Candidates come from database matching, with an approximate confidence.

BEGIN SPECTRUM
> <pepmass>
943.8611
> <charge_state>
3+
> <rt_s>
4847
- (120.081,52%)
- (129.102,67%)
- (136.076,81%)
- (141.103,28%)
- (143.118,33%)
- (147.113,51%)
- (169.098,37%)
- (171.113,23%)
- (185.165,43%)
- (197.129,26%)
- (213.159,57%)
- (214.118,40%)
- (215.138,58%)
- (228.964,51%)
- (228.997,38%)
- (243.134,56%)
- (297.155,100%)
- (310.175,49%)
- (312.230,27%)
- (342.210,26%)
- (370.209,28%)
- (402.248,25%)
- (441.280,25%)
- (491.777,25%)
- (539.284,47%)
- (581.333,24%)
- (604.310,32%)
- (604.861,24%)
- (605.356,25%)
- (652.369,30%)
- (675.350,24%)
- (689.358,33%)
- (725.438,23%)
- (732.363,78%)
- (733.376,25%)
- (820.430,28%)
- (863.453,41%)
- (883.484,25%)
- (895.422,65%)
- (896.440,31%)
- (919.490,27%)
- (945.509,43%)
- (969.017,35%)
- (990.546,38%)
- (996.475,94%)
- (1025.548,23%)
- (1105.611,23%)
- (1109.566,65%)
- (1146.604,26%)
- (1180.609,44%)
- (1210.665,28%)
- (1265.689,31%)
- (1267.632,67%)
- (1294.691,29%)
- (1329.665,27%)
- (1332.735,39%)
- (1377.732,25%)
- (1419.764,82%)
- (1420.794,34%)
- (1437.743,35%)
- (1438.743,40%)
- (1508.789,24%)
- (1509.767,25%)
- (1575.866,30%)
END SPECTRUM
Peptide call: QKLDIPGMVLLLAGLSAITYGASDVAGR
ID confidence: 90%
Modifications: none; Chemical formula: C126H213N33O38S; Calculated mass: 2828.5470 Da; Precursor mass error: +5.1 ppm; Matched intensity: 33%; Cleavages seen: 15 of 27; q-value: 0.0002; Precursor neutral mass: 2828.561 Da; Residues the ladder does not order: Q1-M8, S23-D24, V25-R28
Peak assignments: 402.248 [y4]; 604.310 [y6]; 675.350 [y7]; 732.363 [y8]; 895.422 [y9]; 996.475 [y10]; 1109.566 [y11]; 1180.609 [y12]; 1267.632 [y13]; 1437.743 [y15]; 1508.789 [y16]; 883.484 [b8]; 491.777 [b9++]; 604.861 [b11++]; 725.438 [b14++]; 120.081 [b2-H2O++]; 581.333 [b5-NH3]; 136.076 [imm. Y]; 1438.743 [y15 13C]

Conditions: Recorded for this sample: organism: Metallosphaera javensis; material: whole cells; treatment: none (host monoculture). The peptides come from proteins digested with trypsin. Acquisition: HCD on Orbitrap Exploris 480.